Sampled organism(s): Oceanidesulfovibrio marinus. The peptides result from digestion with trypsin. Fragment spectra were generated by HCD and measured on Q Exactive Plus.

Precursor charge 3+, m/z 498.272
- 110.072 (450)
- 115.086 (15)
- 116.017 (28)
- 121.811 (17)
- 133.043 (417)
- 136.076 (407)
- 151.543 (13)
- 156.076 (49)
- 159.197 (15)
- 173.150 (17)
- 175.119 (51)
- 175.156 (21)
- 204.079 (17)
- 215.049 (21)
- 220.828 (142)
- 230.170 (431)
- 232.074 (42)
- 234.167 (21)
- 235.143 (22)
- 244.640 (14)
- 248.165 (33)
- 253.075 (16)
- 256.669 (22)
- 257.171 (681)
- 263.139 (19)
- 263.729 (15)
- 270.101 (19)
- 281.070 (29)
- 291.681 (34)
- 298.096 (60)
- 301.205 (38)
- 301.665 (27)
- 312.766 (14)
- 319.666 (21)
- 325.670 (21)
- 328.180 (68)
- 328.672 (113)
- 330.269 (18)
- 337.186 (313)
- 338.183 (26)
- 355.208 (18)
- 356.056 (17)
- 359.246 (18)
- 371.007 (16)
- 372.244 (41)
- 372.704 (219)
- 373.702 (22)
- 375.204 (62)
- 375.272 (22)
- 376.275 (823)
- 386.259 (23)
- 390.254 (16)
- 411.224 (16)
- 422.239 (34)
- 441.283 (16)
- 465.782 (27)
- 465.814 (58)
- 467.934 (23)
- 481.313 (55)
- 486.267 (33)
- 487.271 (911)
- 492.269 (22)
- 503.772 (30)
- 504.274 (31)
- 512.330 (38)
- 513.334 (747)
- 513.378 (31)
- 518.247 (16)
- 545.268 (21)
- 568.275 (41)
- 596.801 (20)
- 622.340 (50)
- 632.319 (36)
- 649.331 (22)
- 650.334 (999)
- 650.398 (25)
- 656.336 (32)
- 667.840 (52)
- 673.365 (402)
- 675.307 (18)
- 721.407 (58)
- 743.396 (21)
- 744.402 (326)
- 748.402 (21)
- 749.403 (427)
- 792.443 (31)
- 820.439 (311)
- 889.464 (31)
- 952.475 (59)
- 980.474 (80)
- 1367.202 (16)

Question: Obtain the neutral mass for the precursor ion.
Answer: 1491.794 Da [(m/z − 1.00728) × 3].

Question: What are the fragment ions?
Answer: y1 +K[TMT6plex] (376.28); y2 +H (513.33); y2++ (257.17); y3 +C[Carbamidomethyl] (673.37); y3++ (337.19); y4 +A (744.40); y4++ (372.70); y5++ +V (422.24); y6++ +Y (503.77); y8++ +AD (596.80); b1 +[TMT6plex]-A (301.21); b2 +A (372.24); b3 +D (487.27); b4 +Y (650.33); b5 +V (749.40); b6 +A (820.44); b7 +C[Carbamidomethyl] (980.47); y1-NH3 (359.25); y3-NH3 (656.34); y3-NH3++ (328.67); b4-H2O (632.32); a4 (622.34); a5 (721.41); a6 (792.44); a7 (952.48); p-H2O+++ (492.27); internal AC[Carbamidomethyl]-CO (204.08); internal AC[Carbamidomethyl] (232.07); internal YV-CO (235.14); internal YV (263.14); internal C[Carbamidomethyl]H-CO (270.10); internal C[Carbamidomethyl]H (298.10); imm H (110.07); imm C(cam) (133.04); imm Y (136.08); intact tag (230.17); y6++ isotope (504.27)

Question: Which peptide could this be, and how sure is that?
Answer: [TMT6plex]-AADYVAC[Carbamidomethyl]HK[TMT6plex] (confidence 99%)

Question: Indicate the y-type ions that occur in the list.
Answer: y1, y2, y3, y4, y5, y6 and y8.